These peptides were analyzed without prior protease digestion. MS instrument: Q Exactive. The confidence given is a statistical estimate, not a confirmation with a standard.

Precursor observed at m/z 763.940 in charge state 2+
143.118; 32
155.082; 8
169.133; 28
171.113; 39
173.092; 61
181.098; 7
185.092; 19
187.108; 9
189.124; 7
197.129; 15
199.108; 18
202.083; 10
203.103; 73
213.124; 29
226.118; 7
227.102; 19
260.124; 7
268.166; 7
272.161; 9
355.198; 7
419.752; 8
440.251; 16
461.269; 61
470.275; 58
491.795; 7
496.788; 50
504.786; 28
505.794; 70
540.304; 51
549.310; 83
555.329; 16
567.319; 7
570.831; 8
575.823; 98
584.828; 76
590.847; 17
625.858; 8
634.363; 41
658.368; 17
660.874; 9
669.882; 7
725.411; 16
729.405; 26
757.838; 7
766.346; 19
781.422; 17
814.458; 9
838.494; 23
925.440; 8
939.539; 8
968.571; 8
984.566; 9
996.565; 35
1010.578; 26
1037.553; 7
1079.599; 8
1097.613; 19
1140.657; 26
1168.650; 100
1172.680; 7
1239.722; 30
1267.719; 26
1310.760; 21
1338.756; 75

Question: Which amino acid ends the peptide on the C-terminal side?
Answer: Alanine, symbol A.

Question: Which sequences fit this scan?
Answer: ASPVFRAPGLTAVAVA (0.98)

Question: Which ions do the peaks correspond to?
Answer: {"b12": 1168.650, "b12-H2O++": 575.823, "b11++": 549.310, "b12++": 584.828, "b14": 1338.756, "int(TA)": 173.092, "b11-H2O++": 540.304, "b13++": 634.363, "y2-H2O": 171.113, "b10": 996.565, "a13": 1239.722, "int(PV-CO)": 169.133, "a12": 1140.657, "b7": 729.405, "b13": 1267.719, "a14": 1310.760, "int(SP)": 185.092, "b11": 1097.613, "b6": 658.368, "int(PGLTA)": 440.251, "int(PV)": 197.129, "int(GLT)": 272.161, "b14-H2O++": 660.874, "b11-H2O": 1079.599, "int(PG)": 155.082, "a10": 968.571, "y2": 189.124, "b14++": 669.882, "int(APG)": 226.118, "int(PGL)": 268.166, "b4": 355.198, "y12": 1172.680}

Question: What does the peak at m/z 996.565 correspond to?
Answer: m/z 996.565 is labelled b10, which refers to the first 10 residues (ASPVFRAPGL), charge 1+.

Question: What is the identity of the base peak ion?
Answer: mz=1168.650; ion=b12; description=the first 12 residues (ASPVFRAPGLTA), charge 1+

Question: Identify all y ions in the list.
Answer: y2 and y12.